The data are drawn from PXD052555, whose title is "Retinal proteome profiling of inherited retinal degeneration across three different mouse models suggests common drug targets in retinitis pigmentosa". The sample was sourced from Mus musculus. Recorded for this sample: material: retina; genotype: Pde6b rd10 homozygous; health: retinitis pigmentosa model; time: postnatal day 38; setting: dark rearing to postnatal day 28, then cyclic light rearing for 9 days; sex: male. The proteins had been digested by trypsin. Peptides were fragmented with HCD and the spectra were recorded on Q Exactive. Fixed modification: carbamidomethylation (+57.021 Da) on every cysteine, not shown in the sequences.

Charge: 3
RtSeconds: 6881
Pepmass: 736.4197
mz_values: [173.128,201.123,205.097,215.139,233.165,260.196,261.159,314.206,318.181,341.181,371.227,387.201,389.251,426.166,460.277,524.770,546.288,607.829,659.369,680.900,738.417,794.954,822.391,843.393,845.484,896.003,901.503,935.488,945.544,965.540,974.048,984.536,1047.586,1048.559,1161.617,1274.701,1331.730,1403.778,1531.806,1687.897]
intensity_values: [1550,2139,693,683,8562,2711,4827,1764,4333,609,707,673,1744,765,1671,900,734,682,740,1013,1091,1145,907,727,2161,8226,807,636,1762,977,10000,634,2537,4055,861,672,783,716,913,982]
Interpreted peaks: y18^2 at 974.048 | a2 at 233.165 | y16^2 at 896.003 | b2 at 261.159 | b3 at 318.181 | y2 at 260.196 | y19^2 at 1047.586 | y15^2 at 845.484 | int VT at 201.123 | y17^2 at 945.544 | y4 at 460.277 | int VT-28 at 173.128 | y14^2 at 794.954 | y13^2 at 738.417 | y12^2 at 680.900 | b17-17^2 at 901.503 | y3-18 at 371.227 | int FG at 205.097 | int TL at 215.139
Assignment: IFGVTTLDIVRANTFVAELK
Confidence: secure
Modified residues: none; Calculated monoisotopic mass: 2206.2362 Da; Mass error: +0.5 ppm; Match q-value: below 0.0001; Protein: Malate dehydrogenase, mitochondrial (Mdh2, P08249); Location: 166-185; Species: Mus musculus; Order taken from the database: I9-V16, A17-E18, L19-K20